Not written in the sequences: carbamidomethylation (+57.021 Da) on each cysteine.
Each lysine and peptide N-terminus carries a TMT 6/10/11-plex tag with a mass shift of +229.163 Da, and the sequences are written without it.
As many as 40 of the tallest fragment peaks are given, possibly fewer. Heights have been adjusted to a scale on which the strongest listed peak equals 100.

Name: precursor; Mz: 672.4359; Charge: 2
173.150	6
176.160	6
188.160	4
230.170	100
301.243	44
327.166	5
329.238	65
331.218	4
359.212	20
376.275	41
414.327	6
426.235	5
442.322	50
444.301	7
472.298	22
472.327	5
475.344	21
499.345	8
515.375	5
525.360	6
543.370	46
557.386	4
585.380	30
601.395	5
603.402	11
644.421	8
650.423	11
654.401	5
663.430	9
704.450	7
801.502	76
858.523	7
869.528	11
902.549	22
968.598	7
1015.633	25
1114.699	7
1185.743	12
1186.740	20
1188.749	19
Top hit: VLGLELNK
Match probability: 0.95
Mass error: -1.3 ppm
Explained intensity: 50%
Bonds covered: 5 of 7
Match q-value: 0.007
Neutral mass: 1342.857 Da
Order taken from the database: L4-E5, L6-N7
Fragment matches: y1 = 376.275 | y3 = 603.402 | y6 = 902.549 | y7 = 1015.633 | b1 = 329.238 | b2 = 442.322 | b3 = 499.345 | b7 = 968.598 | a1 = 301.243 | a2 = 414.327 | prec-H2O++ = 663.430 | whole tag = 230.170

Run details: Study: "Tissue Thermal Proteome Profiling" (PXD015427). The sample was taken from Rattus norvegicus. Digestion protease: trypsin. The instrument in this experiment was Q Exactive; ions were fragmented by HCD.